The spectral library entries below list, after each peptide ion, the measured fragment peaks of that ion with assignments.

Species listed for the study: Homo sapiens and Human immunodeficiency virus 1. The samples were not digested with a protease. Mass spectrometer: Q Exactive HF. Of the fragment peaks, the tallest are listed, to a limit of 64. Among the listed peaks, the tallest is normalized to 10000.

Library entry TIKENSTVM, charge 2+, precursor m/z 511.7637
[72.081,10000] <imm(V)>
[74.060,1492] <a1>
[84.044,675] <imm(E-H2O)>
[84.081,3684] <imm(K-NH3)>
[86.096,2028] <imm(L/I)>
[101.071,403]
[102.055,416] <imm(E)>
[104.053,2098] <imm(M)>
[110.071,632]
[115.087,236]
[120.081,773]
[129.102,3008]
[133.032,1514]
[136.076,547]
[150.058,7002] <y1>
[153.066,529]
[155.118,232]
[173.103,213]
[173.128,450] <int. TV-CO>
[182.081,533]
[183.149,226]
[187.144,5854] <a2>
[201.123,478] <int. TV>
[215.139,1659] <b2>
[240.134,239]
[249.127,2539] <y2>
[283.129,652]
[357.708,279]
[360.687,298]
[364.700,351]
[408.232,520]
[413.224,524]
[414.162,283]
[422.229,228]
[472.277,328] <b4>
[503.760,304]
[507.220,360]
[524.247,1216]
[525.230,451]
[532.273,259]
[542.257,1503]
[543.241,445]
[560.268,1733]
[586.319,903] <b5>
[623.315,321]
[629.319,243]
[631.342,242]
[641.325,506]
[655.341,724] <b6-H2O>
[659.336,1153]
[673.351,540] <b6>
[703.341,231]
[711.367,420]
[721.352,1096]
[729.375,261]
[738.379,3843]
[742.403,410]
[746.402,334] <a7>
[756.389,2808] <b7-H2O>
[774.399,898] <b7>
[797.442,295]
[808.387,942] <y7>
[809.449,236]
[873.467,224] <b8>
P(correct): 99%

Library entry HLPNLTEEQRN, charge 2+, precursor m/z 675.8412
[110.071,1246] <imm(H)>
[120.081,107]
[129.102,468]
[138.066,270]
[178.134,185]
[206.129,150]
[212.103,110] <int. PN>
[213.524,120]
[223.155,4221] <a2>
[234.124,137]
[251.150,6616] <b2>
[325.187,140] <int. LPN>
[417.220,319] <y3>
[546.263,132] <y4>
[550.297,103]
[626.346,531]
[776.353,323] <y6>
[889.437,197] <y7>
[968.478,147]
[986.492,219]
[1003.479,220] <y8>
[1083.506,1357] <y9-NH3>
[1100.531,10000] <y9>
[1122.573,131]
[1213.617,537] <y10>
[1252.688,515]
[1333.650,251]
[1350.676,1971] <p>
P(correct): 99%

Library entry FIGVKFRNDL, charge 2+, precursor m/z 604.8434
[84.081,325] <imm(K-NH3)>
[86.097,1659] <imm(L/I)>
[110.071,332]
[120.081,2224] <imm(F)>
[129.102,1604]
[136.076,294]
[166.086,112]
[209.103,292]
[233.165,5098] <a2>
[261.160,1417] <b2>
[318.181,1613] <b3>
[327.145,163]
[354.156,390]
[372.167,355]
[389.255,772] <a4>
[417.250,235] <b4>
[490.208,221]
[517.273,379] <y4>
[661.341,162]
[664.341,1848] <y5>
[679.352,105]
[775.407,259] <y6-NH3>
[792.435,3521] <y6>
[817.431,811]
[835.441,623]
[848.513,136] <b7>
[891.504,718] <y7>
[930.514,239] <y8-H2O>
[931.499,347] <y8-NH3>
[948.525,9009] <y8>
[962.556,146] <b8>
[980.566,129]
[1061.611,1831] <y9>
[1077.583,1168] <b9>
[1095.591,1924]
[1173.640,684]
[1191.651,267]
[1208.677,10000] <p>
P(correct): 99%

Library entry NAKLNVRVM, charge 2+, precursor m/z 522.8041
[74.060,1057]
[84.045,1543]
[84.081,7949] <imm(K-NH3)>
[86.097,4343] <imm(L/I)>
[88.040,280]
[101.071,720]
[102.055,417]
[104.053,426] <imm(M)>
[110.071,1654]
[115.087,610]
[120.081,1100]
[129.102,10000]
[136.076,1091]
[141.066,338]
[141.103,341]
[147.076,248]
[150.059,405] <y1>
[155.118,312]
[159.092,387]
[166.086,299]
[169.097,247]
[173.103,280]
[173.129,3882]
[182.082,272]
[183.113,200]
[183.149,242]
[186.088,398] <b2>
[200.140,667]
[201.124,1017]
[203.103,223]
[210.124,317]
[216.135,235]
[225.099,195]
[226.119,172]
[226.155,505]
[228.135,131]
[239.151,126]
[240.134,237]
[252.135,162]
[257.124,347]
[257.198,156]
[267.101,126]
[280.130,127]
[297.156,320] <b3-NH3>
[314.183,123] <b3>
[315.166,932]
[319.140,324]
[405.229,152] <y3>
[427.267,228] <b4>
[504.297,207] <y4>
[593.377,148]
[618.340,955] <y5>
[731.424,1519] <y6>
[796.479,236] <b7>
[819.473,148]
[842.495,236] <y7-NH3>
[844.433,353]
[845.380,502]
[859.519,1665] <y7>
[930.556,546] <y8>
[940.541,376]
[1027.573,791]
[1043.548,594]
[1044.599,1549] <p>
P(correct): 99%